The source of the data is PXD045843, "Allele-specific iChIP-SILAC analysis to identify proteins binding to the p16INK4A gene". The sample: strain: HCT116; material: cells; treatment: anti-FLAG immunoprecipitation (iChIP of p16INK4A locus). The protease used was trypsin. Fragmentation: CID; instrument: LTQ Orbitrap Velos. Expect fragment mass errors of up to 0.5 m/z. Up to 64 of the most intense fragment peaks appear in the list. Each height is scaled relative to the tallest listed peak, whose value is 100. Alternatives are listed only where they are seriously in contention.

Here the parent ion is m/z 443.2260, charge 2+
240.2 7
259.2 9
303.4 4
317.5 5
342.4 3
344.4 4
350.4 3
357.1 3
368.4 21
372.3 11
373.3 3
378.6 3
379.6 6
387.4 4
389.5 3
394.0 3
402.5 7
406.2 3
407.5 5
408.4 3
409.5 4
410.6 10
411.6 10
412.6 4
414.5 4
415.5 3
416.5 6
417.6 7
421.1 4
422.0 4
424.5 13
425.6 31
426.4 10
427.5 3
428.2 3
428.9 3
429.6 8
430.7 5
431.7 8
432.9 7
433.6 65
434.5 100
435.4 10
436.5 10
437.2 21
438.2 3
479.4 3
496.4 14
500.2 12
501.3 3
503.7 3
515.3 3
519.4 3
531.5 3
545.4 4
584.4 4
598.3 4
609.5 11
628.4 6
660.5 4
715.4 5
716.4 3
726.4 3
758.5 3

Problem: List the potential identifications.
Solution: EM[+15.9949]LQQSK[+6.0201]
Assignment confidence: very high

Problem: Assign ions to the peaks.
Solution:
y2: 240.2
b2-H2O: 259.2
y3: 368.4
b3-H2O: 372.3
b3-H2O M+1: 373.3
parent-H2O 2+: 434.5
y4: 496.4
b4-H2O: 500.2
y5: 609.5
b5-H2O: 628.4
b6-H2O: 715.4

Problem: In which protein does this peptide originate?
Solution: Heat shock protein HSP 90-alpha (HSP90AA1, P07900), residues 401 to 407; it is shared, with other genes numbering 2.

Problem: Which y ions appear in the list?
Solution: y2, y3, y4 and y5.

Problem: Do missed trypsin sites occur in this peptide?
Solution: None were missed.

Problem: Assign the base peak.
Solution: The ion parent-H2O 2+ gives the peak at m/z 434.5; it corresponds to the whole peptide after loss of water.